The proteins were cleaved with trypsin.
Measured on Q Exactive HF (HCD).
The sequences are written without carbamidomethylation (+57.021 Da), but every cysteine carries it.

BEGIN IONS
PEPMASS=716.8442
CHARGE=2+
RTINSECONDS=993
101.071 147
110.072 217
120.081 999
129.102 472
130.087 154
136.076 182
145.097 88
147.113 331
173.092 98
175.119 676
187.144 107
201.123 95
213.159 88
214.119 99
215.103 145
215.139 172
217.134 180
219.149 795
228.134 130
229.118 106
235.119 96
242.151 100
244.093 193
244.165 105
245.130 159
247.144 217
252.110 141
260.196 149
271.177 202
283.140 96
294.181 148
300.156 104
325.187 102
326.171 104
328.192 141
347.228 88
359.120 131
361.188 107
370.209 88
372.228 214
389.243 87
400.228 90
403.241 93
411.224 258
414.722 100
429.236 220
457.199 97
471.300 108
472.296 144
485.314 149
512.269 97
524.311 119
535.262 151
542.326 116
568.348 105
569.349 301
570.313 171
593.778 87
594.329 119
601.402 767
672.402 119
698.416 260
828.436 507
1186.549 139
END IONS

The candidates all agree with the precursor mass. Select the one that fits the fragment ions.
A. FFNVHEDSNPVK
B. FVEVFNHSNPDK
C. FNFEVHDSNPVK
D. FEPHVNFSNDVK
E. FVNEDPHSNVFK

Result: E, FVNEDPHSNVFK.

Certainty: very strong
Peak identities: 147.11 = y1 +K, 294.18 = y2 +F, 594.33 = y5 +SNV, 828.44 = y7 +PH, 414.72 = y7^2, 1186.55 = y10 +NED, 593.78 = y10^2, 247.14 = b2 +FV, 361.19 = b3 +N, 129.10 = y1-18, 130.09 = y1-17, 219.15 = a2, 359.12 = int(NED), 535.26 = int(PHSNV), 110.07 = Imm-H, 120.08 = Imm-F